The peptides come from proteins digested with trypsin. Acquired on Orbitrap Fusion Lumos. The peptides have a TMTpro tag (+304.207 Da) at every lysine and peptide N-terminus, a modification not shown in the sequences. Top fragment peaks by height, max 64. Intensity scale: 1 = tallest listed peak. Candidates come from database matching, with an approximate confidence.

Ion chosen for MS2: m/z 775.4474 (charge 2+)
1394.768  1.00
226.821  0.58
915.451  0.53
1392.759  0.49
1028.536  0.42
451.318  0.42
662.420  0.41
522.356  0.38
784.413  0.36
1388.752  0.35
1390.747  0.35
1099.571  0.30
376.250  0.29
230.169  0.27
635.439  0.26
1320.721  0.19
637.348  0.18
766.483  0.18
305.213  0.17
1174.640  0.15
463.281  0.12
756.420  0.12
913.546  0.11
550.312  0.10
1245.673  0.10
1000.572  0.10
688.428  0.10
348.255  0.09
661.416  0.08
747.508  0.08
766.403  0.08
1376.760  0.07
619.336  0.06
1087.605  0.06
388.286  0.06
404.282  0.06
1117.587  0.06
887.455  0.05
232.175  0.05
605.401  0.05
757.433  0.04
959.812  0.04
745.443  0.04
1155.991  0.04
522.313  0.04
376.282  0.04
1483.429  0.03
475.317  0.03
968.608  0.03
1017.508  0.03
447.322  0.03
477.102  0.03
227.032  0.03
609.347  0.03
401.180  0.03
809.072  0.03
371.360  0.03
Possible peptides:
* ASSSFMLAK	secure, 99%
Modified residues: only the fixed ones
Molecular formula: C57[13C]14H118N12[15N]4O19S
Cleavages seen: 8 of 8
Measured neutral mass: 1548.880 Da
Marked peaks: 451.318 y1 | 522.356 y2 | 635.439 y3 | 766.483 y4 | 913.546 y5 | 1000.572 y6 | 1087.605 y7 | 1174.640 y8 | 376.250 b1 | 463.281 b2 | 550.312 b3 | 637.348 b4 | 784.413 b5 | 915.451 b6 | 1028.536 b7 | 1099.571 b8 | 619.336 b4-H2O | 766.403 b5-H2O | 348.255 a1 | 522.313 a3 | 609.347 a4 | 756.420 a5 | 887.455 a6 | 305.213 cleaved tag